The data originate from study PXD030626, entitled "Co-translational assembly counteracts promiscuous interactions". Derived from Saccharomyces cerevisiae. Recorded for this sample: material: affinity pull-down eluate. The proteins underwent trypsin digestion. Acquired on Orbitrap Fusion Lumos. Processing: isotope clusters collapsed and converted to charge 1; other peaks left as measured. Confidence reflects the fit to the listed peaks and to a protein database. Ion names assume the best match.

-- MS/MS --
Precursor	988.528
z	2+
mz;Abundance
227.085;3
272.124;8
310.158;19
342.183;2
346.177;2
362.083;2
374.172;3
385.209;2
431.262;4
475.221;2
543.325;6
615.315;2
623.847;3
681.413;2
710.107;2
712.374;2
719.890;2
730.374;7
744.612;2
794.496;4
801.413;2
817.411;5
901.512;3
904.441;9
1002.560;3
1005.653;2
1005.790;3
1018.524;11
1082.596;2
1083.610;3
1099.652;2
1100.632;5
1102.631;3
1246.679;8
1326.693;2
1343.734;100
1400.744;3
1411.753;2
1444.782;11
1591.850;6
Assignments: none made
Assignment: unassigned
Measured neutral mass: 1975.041 Da